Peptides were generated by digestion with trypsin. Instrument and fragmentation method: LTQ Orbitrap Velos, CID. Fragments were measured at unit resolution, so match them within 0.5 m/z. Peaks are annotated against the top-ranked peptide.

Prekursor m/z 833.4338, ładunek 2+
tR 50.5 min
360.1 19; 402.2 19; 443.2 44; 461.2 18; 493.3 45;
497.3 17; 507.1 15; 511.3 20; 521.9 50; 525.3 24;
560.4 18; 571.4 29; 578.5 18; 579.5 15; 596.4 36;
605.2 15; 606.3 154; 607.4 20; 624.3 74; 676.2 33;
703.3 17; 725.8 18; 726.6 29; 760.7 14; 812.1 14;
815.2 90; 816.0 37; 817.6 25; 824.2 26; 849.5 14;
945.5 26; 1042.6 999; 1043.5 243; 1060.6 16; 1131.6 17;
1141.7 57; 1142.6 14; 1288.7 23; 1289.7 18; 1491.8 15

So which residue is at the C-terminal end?
It is arginine (R).

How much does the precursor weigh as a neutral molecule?
From (m/z − 1.00728) × 2 we get 1664.853 Da.

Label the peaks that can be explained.
y(5)	560.4
y(7) +QE	817.6
y(9) +GA	945.5
y(10) +P	1042.6
y(10)++	521.9
y(11) +V	1141.7
y(11)++	571.4
y(12) +F	1288.7
b(4)	525.3
b(5) +V	624.3
b(14)	1491.8
b(5)-H2O	606.3
a(5)	596.4
b(5)-H2O isotope	607.4
y(10) isotope	1043.5
y(11) isotope	1142.6
y(12) isotope	1289.7

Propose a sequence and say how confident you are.
YTIFVPGAQEGQTVR (99%)

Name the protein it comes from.
Translation initiation factor IF-2 subunit beta (JK351_08195, A0A8T5CAQ3), residues 172 to 186 (other genes whose proteins hold it: 1).

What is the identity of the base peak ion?
The ion at m/z 1042.6 is y(10), corresponding to the last 10 residues (PGAQEGQTVR), charge 1+.

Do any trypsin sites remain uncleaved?
Missed sites: 0.